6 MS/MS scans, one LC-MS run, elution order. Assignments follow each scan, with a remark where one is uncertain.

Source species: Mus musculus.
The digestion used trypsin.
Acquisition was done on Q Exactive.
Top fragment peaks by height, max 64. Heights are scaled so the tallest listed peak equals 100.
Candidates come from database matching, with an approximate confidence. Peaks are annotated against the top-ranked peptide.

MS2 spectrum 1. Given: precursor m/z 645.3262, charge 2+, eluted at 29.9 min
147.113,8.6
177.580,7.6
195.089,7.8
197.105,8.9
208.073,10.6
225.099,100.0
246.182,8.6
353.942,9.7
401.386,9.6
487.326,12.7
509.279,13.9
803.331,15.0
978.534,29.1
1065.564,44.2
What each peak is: 225.10 [b2], 1065.56 [y9], 978.53 [y8], 803.33 [b7], 487.33 [y4], 197.11 [a2], 147.11 [y1], 246.18 [y2]
Candidates:
1. SHSGK[+27.9949]YDLQVK 80%
2. something unlisted 20%

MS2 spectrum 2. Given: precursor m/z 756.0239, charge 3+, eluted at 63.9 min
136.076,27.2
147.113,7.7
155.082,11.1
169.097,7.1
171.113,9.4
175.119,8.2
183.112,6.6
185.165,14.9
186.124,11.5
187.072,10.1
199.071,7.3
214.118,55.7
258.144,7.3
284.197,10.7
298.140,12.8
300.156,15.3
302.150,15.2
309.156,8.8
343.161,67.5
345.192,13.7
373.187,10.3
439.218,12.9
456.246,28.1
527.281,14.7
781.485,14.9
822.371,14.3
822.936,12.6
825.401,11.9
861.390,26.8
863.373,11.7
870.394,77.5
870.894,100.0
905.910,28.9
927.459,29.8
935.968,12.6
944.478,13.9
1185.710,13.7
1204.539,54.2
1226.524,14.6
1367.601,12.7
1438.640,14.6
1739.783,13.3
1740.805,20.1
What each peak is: 870.89 [y14²⁺ iso1], 870.39 [y14²⁺], 343.16 [b3], 214.12 [b2], 1204.54 [y9], 905.91 [y15²⁺], 456.25 [b4], 136.08 [imm Y], 861.39 [y14-H2O²⁺], 300.16 [internal-GEI], 302.15 [internal-PGF], 527.28 [b5], 1438.64 [y11], 1739.78 [y14], 439.22 [y3], 1367.60 [y10], 825.40 [y6], 186.12 [a2], 155.08 [internal-PG], 373.19 [internal-APGF], 187.07 [internal-GE], 147.11 [y1], 258.14 [y2-H2O], 169.10 [internal-AP]
Candidates:
1. [+57.0215]-VGEIAPGFAYSEYEKEYEK 70%
2. something unlisted 30%

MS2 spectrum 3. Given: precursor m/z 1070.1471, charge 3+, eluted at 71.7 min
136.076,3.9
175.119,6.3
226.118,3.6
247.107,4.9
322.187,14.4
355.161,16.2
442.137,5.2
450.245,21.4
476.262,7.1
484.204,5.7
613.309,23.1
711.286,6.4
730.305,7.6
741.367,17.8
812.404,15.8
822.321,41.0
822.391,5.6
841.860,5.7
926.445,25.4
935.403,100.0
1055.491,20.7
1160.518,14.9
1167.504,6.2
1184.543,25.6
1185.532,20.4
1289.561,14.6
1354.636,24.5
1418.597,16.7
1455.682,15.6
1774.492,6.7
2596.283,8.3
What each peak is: 935.40 [b8], 822.32 [b7], 926.45 [y7], 1354.64 [y11], 613.31 [y4], 450.25 [y3], 1055.49 [y8], 741.37 [y5], 1418.60 [b12], 355.16 [internal-PQE], 812.40 [y6], 1455.68 [y12], 1160.52 [b10], 1289.56 [b11], 322.19 [y2], 476.26 [internal-PHQI], 175.12 [y1], 1167.50 [y9-NH3], 484.20 [internal-PQEE], 841.86 [b14²⁺], 442.14 [b4-H2O], 136.08 [imm Y], 226.12 [internal-PQ]
Candidates:
1. C[+57.0215]N[-17.0265]TTPHQIPQEEYTATGLEENAQYQFR 35%
2. C[+57.0215]NTTPHQ[-17.0265]IPQEEYTATGLEENAQYQFR 35%
3. something unlisted 30%

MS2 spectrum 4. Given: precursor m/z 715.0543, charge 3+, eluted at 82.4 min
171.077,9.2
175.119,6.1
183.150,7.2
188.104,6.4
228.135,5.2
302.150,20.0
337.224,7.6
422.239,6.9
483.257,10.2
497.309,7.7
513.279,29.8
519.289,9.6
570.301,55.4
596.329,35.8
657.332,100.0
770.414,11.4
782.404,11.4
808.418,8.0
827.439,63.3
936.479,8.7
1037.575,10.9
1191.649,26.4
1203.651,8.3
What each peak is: 657.33 [y7], 827.44 [y9], 570.30 [y6], 596.33 [y13²⁺], 513.28 [y5], 1191.65 [y13], 770.41 [y8], 1037.58 [y11], 483.26 [internal-P[+15.9949]GIAGA], 519.29 [y11²⁺], 171.08 [internal-P[+15.9949]G], 422.24 [internal-PGPLG], 175.12 [y1]
Candidates:
1. GLP[+15.9949]GIAGALGEPGPLGISGPP[+15.9949]GAR 35%
2. something unlisted 65%

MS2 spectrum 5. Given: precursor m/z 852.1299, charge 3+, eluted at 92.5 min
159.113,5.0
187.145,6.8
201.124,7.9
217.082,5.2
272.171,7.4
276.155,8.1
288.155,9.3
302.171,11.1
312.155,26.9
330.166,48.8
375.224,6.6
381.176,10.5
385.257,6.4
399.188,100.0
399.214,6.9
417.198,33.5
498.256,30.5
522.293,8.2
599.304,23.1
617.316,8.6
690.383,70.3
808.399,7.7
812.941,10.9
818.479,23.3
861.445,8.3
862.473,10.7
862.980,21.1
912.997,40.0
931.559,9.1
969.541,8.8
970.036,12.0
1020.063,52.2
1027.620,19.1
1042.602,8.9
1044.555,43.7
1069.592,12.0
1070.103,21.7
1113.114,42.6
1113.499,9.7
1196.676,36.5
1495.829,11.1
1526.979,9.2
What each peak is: 399.19 [b4-H2O], 690.38 [y6], 1020.06 [y18²⁺], 330.17 [b3], 1113.11 [y20²⁺], 913.00 [y16²⁺], 1196.68 [y10], 417.20 [b4], 498.26 [b5-H2O], 312.16 [b3-H2O], 818.48 [y7], 599.30 [b6-H2O], 862.98 [y15²⁺ iso1], 970.04 [y17²⁺ iso1], 1069.59 [y19²⁺], 1495.83 [y13], 302.17 [a3], 812.94 [y14²⁺], 862.47 [y15²⁺], 288.16 [internal-SVT], 931.56 [y8], 1042.60 [y9-NH3], 969.54 [y17²⁺], 617.32 [b6], 522.29 [y4], 276.16 [y2], 201.12 [internal-IS], 375.22 [y3], 217.08 [b2]
Candidates:
1. [+27.9949]-STISVTLTVEAVEHQIKPAFVEK 75%
2. S[+27.9949]TISVTLTVEAVEHQIKPAFVEK 10%
3. ST[+27.9949]ISVTLTVEAVEHQIKPAFVEK 5%
Source protein: Titin (Ttn, A2ASS6)
Position in protein: 1545-1567

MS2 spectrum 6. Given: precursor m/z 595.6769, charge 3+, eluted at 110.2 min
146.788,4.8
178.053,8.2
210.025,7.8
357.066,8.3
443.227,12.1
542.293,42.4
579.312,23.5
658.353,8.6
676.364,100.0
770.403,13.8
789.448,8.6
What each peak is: 676.36 [y6], 542.29 [b5], 579.31 [y5], 770.40 [b7], 443.23 [b4], 789.45 [y7], 658.35 [y6-H2O]
Candidates:
1. [+57.0215]-ASINVLDLIIPPSFTK 40%
2. something unlisted 60%